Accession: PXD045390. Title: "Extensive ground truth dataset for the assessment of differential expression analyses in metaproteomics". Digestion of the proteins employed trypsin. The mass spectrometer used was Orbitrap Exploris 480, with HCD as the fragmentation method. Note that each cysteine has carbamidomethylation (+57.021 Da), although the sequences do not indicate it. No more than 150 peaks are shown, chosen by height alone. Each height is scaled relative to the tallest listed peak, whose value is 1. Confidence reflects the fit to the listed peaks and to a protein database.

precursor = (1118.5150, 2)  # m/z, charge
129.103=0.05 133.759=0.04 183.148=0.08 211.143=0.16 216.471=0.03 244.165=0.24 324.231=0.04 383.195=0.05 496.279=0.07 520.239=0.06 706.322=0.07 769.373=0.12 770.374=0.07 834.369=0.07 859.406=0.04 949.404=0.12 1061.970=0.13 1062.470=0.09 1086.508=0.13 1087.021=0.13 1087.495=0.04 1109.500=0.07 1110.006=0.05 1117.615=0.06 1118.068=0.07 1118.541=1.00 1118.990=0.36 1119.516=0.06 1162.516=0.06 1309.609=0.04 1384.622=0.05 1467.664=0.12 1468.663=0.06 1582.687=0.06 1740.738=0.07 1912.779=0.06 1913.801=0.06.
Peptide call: IPIGDGTDGTFNVDQWM(+15.99)EPK [high, 99%]
Modifications: oxidation on M17 | Formula: C98H146N24O34S | Theoretical neutral mass: 2235.0154 Da | Error: +0.0 ppm | Share of listed intensity explained: 53% | Backbone bonds with an ion: 13 of 19 | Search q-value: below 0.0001 | Observed mass: 2235.015 Da | Order not shown by the fragments: G4-D5, G6-T7, G9-T10, N12-V13, M17-E18, P19-K20
Marked peaks: y1-H2O = 129.103, a2 = 183.148, b2 = 211.143, y2 = 244.165, b3 = 324.231, b5 = 496.279, y4 = 520.239, y5 = 706.322, b8 = 769.373, b8+i = 770.374, y6 = 834.369, y7 = 949.404, y19²⁺ = 1061.970, y19²⁺+i = 1062.470, parent-CH4SO²⁺ = 1086.508, parent-H2O²⁺ = 1109.500, parent-H2O²⁺+i = 1110.006, y9 = 1162.516, y10 = 1309.609, b14-H2O = 1384.622, y12 = 1467.664, y12+i = 1468.663, y13 = 1582.687, y15 = 1740.738, y17 = 1912.779